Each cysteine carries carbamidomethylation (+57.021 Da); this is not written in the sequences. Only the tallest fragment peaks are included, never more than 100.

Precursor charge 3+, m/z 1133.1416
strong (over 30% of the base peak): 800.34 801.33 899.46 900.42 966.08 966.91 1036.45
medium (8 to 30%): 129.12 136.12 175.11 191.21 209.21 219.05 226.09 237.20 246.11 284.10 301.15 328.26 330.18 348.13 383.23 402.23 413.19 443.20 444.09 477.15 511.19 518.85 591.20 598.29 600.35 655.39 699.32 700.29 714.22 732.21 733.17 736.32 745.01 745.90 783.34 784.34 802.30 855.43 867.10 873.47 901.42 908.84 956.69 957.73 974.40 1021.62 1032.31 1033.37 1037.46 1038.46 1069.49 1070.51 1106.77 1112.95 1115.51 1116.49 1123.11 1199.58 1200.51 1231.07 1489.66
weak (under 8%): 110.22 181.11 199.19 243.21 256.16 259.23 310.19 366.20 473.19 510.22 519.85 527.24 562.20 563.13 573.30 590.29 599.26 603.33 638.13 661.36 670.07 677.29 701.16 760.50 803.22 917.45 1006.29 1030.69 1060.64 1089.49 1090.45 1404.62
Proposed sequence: M(ox)AEENKW(diox)TDNAEPTEDSSDYHVTTSQHAR - 80%
Precursor neutral mass: 3396.403 Da
Explained peaks:
136.12 → immonium Y
175.11 → y1
219.05 → b2
246.11 → y2
256.16 → y4^2
330.18 → b3-H2O
348.13 → b3
366.20 → y3-NH3
383.23 → y3
477.15 → b4
511.19 → y4
518.85 → y9^2
591.20 → b5
598.29 → y5
599.26 → y5+i
600.35 → y10^2
699.32 → y6
745.01 → y13^2
800.34 → y7
801.33 → y7+i
867.10 → y15^2
899.46 → y8
900.42 → y8+i
917.45 → y16^2
966.08 → y17^2
974.40 → y25^3
1021.62 → y18-H2O^2
1030.69 → y18^2
1036.45 → y9
1037.46 → y9+i
1123.11 → y20^2
1199.58 → y10
1231.07 → y22^2

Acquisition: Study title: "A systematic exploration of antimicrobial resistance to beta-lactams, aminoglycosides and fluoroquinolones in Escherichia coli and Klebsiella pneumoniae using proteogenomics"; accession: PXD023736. The biological source of the sample is Escherichia coli. Protease: trypsin. The instrument was Orbitrap Fusion Lumos, and the fragmentation method was HCD. Fragment masses are of low resolution, good to about 0.5 m/z.